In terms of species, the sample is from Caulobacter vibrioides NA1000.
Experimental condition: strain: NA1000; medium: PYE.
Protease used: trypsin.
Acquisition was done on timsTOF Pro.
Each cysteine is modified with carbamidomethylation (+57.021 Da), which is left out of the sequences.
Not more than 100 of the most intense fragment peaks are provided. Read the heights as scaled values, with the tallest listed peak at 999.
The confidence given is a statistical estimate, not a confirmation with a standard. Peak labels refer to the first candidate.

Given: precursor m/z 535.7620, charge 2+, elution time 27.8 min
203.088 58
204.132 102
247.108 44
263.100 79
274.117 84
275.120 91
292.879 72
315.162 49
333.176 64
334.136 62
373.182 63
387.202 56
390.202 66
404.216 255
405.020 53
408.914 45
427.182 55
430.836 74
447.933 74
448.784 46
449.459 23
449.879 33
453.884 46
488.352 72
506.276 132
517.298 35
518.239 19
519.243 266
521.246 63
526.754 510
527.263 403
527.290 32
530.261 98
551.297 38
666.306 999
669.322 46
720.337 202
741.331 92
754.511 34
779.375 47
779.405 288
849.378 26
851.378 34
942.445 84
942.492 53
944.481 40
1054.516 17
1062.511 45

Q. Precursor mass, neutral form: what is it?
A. By the relation M = (m/z − 1.00728) × 2, M is 1069.509 Da.

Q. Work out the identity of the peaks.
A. y2 +GK = 204.13 | y3 +Q[+0.9840] = 333.18 | y4 +A = 404.22 | y5 +D = 519.24 | y6 +F = 666.31 | y7 +I = 779.41 | y7++ = 390.20 | y8 +Y = 942.45 | b2-H2O = 274.12 | b3-H2O = 387.20 | b6-H2O = 720.34 | b7-H2O = 849.38 | precursor-H2O++ = 526.75 | FD internal = 263.10

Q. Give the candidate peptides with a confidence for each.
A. QYIFDAQ[+0.9840]GK, very high

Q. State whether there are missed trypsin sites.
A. Zero missed sites.